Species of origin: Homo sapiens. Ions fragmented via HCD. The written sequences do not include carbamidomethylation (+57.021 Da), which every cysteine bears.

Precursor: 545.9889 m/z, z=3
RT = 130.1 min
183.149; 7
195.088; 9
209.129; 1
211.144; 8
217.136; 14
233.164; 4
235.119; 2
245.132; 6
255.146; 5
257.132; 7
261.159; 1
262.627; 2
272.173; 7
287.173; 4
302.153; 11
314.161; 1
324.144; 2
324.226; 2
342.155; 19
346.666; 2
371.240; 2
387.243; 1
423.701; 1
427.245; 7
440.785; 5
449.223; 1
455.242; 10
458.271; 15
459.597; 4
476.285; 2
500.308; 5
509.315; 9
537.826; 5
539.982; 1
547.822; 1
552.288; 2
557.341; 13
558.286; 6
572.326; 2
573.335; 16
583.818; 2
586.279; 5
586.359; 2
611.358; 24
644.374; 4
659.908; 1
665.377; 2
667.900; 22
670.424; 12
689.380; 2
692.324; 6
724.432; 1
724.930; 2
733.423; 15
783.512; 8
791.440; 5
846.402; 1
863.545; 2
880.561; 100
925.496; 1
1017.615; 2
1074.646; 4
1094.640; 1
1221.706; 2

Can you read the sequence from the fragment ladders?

Neutral precursor mass: 1634.945 Da, from m/z 545.9889 at charge 3+.

y ladder, read from the C-terminal end, beginning with water plus a proton (19.018):
y2 272.173: +253.155 = a gap that may be P + R (this step gives no order)
y3 371.240: +99.067 = V
y4 458.271: +87.031 = S
y5 557.341: +99.070 = V
y6 670.424: +113.083 = L/I
y7 783.512: +113.088 = L/I
y8 880.561: +97.049 = P
y9 1017.615: +137.054 = H
y10 1074.646: +57.031 = G
y11 1221.706: +147.060 = F
Subtracting the last y ion from MH+: 414.25 = residues not identified by this step

These singly charged ions give only part of the sequence: {414.25}FGHPLLVSV{253.155}. L = Leu or Ile.

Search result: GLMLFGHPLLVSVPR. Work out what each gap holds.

414.25: GLML, 414.230 by calculation
253.155: PR, 253.154 by calculation
Total: 1634.933 Da calculated, 1634.945 Da from the precursor.

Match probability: 99%
Peaks accounted for:
* 272.173 = y(2)
* 371.240 = y(3)
* 458.271 = y(4)
* 557.341 = y(5)
* 670.424 = y(6)
* 783.512 = y(7)
* 880.561 = y(8)
* 440.785 = y(8)^2
* 1017.615 = y(9)
* 509.315 = y(9)^2
* 1074.646 = y(10)
* 537.826 = y(10)^2
* 1221.706 = y(11)
* 611.358 = y(11)^2
* 667.900 = y(12)^2
* 733.423 = y(13)^2
* 302.153 = b(3)
* 255.146 = y(2)-NH3
* 863.545 = y(8)-NH3
* 500.308 = y(9)-H2O^2
* 539.982 = prec-H2O^3
* 183.149 = PL-CO internal
* 195.088 = GH internal
* 211.144 = PL internal
* 217.136 = LM-CO internal
* 233.164 = LF-CO internal
* 235.119 = HP internal
* 245.132 = LM internal
* 261.159 = LF internal
* 324.226 = PLL internal
* 342.155 = FGH internal
* 449.223 = MLFG internal
* 455.242 = LFGH internal